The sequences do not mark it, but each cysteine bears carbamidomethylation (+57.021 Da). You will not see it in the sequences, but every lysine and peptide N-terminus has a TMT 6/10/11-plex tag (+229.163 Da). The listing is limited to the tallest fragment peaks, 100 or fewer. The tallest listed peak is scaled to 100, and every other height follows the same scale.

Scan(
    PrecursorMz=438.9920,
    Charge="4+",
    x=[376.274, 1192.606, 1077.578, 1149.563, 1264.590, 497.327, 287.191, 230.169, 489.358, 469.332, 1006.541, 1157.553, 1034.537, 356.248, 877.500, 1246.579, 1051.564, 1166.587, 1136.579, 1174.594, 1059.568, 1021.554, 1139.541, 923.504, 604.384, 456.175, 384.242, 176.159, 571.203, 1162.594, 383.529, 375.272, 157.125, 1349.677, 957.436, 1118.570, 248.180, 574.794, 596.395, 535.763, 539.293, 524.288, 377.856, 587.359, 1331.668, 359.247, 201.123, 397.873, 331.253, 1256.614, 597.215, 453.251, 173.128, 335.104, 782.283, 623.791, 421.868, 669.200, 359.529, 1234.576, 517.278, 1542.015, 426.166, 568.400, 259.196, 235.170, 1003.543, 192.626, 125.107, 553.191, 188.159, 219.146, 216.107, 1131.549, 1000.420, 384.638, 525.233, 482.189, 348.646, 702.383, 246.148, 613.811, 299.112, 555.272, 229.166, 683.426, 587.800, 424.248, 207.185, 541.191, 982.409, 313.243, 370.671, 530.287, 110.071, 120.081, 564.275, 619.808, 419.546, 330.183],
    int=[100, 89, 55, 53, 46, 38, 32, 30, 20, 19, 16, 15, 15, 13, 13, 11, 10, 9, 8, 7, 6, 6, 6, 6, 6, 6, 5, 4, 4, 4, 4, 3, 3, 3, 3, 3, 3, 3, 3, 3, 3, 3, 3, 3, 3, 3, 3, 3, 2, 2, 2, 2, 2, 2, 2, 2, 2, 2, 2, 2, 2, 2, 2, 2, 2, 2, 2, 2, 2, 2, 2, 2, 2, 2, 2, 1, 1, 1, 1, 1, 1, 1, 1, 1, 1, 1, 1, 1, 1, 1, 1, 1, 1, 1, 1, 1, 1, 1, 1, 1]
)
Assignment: GPLVSLAEDDLK with a calcium ion in place of two protons (+37.947 Da); the site is not settled 0.90
Protein match: ADF-H domain-containing protein (NEMVEDRAFT_v1g181605, A7RT59) | Position in protein: 279-290 | Neutral mass: 1751.939 Da
Assigned peaks:
  376.274 y1
  489.358 y2
  604.384 y3
  957.436 y6
  535.763 y7^2
  1157.553 y8
  1256.614 y9
  287.191 b1
  384.242 b2
  497.327 b3
  596.395 b4
  683.426 b5
  1034.537 b8
  1149.563 b9
  1264.590 b10
  359.247 y1-NH3
  587.359 y3-NH3
  702.383 y4-NH3
  1139.541 y8-H2O
  619.808 y9-H2O^2
  1131.549 b9-H2O
  1246.579 b10-H2O
  259.196 a1
  356.248 a2
  469.332 a3
  568.400 a4
  1006.541 a8
  173.128 internal SL-CO
  201.123 internal SL
  230.169 cleaved tag

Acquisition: Species of origin: Nematostella vectensis. Conditions of this sample: material: decellularized mesoglea (extracellular matrix). enzyme=trypsin. Instrument for these spectra: Q Exactive.